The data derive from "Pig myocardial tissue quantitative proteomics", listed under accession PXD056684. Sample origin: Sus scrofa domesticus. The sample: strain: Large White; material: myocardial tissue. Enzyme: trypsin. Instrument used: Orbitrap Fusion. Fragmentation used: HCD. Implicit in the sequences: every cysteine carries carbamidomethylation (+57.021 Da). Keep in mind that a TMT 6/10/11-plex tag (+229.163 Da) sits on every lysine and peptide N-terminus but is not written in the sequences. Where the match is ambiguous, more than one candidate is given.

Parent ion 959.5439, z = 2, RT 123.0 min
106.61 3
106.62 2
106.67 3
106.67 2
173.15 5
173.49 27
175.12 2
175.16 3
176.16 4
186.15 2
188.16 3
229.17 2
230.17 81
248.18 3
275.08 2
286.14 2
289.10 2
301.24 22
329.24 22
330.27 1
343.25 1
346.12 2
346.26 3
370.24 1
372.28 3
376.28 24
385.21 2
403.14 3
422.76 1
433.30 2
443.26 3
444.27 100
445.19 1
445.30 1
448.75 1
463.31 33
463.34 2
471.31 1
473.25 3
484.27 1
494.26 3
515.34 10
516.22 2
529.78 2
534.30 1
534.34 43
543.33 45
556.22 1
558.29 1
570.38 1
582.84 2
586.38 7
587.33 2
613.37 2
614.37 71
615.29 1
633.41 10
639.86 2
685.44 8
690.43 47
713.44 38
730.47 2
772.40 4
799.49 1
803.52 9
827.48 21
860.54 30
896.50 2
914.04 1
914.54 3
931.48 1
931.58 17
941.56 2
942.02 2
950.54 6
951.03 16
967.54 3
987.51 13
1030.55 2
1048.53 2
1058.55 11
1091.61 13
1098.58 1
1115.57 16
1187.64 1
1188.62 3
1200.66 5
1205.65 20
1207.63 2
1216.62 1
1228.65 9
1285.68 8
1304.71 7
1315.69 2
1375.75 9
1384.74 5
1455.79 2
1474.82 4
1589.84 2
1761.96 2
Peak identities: 376.28 (y1), 463.31 (y2), 534.34 (y3), 633.41 (y4), 690.43 (y5), 803.52 (y6), 860.54 (y7), 931.58 (y8), 1091.61 (y9), 1205.65 (y10), 1304.71 (y11), 1375.75 (y12), 1474.82 (y13), 1589.84 (y14), 329.24 (b1), 444.27 (b2), 543.33 (b3), 614.37 (b4), 713.44 (b5), 827.48 (b6), 987.51 (b7), 1058.55 (b8), 1115.57 (b9), 1228.65 (b10), 1285.68 (b11), 1384.74 (b12), 1455.79 (b13), 445.30 (y2-H2O), 914.54 (y8-NH3), 1187.64 (y10-H2O), 1188.62 (y10-NH3), 301.24 (a1), 515.34 (a3), 586.38 (a4), 685.44 (a5), 799.49 (a6), 1030.55 (a8), 1200.66 (a10), 950.54 (precursor-H2O++), 951.03 (precursor-NH3++), 275.08 (internal NC), 286.14 (internal DVA), 289.10 (internal CAG), 346.12 (internal NCA), 385.21 (internal DVAV), 403.14 (internal NCAG), 445.19 (internal AVNC), 230.17 (intact tag)
Rank 1: VDVAVNCAGIGVASK
Estimated probability: 0.99
Competing matches: none found
Monoisotopic mass: 1917.0759 Da
Precursor error: -1.4 ppm
Intensity explained: 86%
Backbone bonds with an ion: 14 of 14
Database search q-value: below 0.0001
Species: Sus scrofa